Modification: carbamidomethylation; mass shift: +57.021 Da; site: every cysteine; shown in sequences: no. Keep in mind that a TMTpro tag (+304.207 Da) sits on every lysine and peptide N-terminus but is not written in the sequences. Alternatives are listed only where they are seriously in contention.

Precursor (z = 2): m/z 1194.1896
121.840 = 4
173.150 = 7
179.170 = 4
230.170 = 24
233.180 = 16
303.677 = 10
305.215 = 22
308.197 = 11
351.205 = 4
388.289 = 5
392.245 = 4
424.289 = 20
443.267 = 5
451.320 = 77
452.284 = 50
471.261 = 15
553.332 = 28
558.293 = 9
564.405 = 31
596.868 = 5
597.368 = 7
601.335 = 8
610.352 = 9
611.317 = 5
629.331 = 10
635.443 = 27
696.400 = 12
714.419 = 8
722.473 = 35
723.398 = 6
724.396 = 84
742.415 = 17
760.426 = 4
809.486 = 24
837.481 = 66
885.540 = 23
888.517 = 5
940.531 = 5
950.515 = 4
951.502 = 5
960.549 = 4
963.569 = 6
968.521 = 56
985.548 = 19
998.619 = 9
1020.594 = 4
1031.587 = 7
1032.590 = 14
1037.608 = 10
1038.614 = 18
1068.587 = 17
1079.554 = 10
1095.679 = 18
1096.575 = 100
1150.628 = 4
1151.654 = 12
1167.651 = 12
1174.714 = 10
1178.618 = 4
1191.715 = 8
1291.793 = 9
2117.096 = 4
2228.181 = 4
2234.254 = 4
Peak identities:
451.320 → y1 +K
564.405 → y2 +L
635.443 → y3 +A
722.473 → y4 +S
885.540 → y5 +Y
998.619 → y6 +L
1095.679 → y7 +P
596.868 → y8^2+ +P
1291.793 → y9 +V
452.284 → b1 +F
553.332 → b2 +T
610.352 → b3 +G
724.396 → b4 +N
837.481 → b5 +I
968.521 → b6 +M
1096.575 → b7 +Q
1174.714 → y8-H2O
950.515 → b6-H2O
951.502 → b6-NH3
1079.554 → b7-NH3
1178.618 → b8-NH3
424.289 → a1
696.400 → a4
809.486 → a5
940.531 → a6
1068.587 → a7
308.197 → int(PPL)
471.261 → int(PPLY)
558.293 → int(PPLYS)
629.331 → int(PPLYSA)
305.215 → intact tag
597.368 → y8^2+ 13C
Match: FTGNIMQVPPLYSALK (0.99)
Mods: only the fixed ones
Chemical formula: C99[13C]14H181N21[15N]4O28S
Theoretical neutral mass: 2386.3580 Da
Matched intensity: 75%
Backbone bonds with an ion: 15 of 15
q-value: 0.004
From protein: Pseudouridylate synthase TRUB1 (TRUB1, Q8WWH5)
Measured neutral mass: 2386.365 Da
Order not shown by the fragments: none

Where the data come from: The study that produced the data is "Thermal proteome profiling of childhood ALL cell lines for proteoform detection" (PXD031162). This one is from Homo sapiens. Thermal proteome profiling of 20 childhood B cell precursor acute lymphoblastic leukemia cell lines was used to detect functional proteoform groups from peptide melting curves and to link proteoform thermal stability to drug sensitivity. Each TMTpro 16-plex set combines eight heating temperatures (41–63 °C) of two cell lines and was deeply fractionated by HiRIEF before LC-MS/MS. Recorded for this sample: material: cells; health: childhood B cell precursor acute lymphoblastic leukemia; extract: soluble protein after heat treatment; fraction: 56. Cleaved with trypsin. Precursors were fragmented using HCD; instrument: Q Exactive HF.